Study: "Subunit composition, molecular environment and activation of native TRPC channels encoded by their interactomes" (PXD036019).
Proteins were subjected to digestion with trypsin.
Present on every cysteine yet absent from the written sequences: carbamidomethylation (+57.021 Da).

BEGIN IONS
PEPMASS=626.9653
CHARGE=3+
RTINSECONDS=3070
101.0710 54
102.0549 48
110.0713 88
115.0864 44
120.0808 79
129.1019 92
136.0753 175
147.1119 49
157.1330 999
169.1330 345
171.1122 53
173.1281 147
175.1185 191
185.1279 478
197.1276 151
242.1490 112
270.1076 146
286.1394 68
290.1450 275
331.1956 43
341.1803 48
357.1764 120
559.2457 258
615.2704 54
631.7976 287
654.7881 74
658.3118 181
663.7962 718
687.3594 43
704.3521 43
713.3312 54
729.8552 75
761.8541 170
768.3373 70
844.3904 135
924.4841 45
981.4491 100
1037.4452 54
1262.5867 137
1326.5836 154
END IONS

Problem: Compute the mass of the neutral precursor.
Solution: That works out to 1877.874 Da: (m/z − 1.00728) × 3.

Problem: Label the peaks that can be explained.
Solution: immonium H at 110.0713, a2 at 157.1330, PV-CO internal at 169.1330, LG internal at 171.1122, y1 at 175.1185, b2 at 185.1279, PV internal at 197.1276, b3 at 242.1490, GDP internal at 270.1076, LGD internal at 286.1394, y2 at 290.1450, b4 at 357.1764, y5 at 559.2457, y10(2+) at 615.2704, y11-CH4SO(2+) at 631.7976, y11-H2O(2+) at 654.7881, y6 at 658.3118, y11(2+) at 663.7962, y12(2+) at 713.3312, y13-CH4SO(2+) at 729.8552, y13(2+) at 761.8541, PTM[Oxidation]HWV internal at 768.3373, y7 at 844.3904, y8 at 981.4491, y11-CH4SO at 1262.5867, y11 at 1326.5836

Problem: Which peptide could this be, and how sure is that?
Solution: ALGDPVPTM[Oxidation]HWVGPDDR
ID confidence: secure, 99%

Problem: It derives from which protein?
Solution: Leucine-rich repeat and fibronectin type-III domain-containing protein 4 (Lrfn4, Q80XU8, Mus musculus), residues 304 to 320 (not unique: other genes encoding it, 1).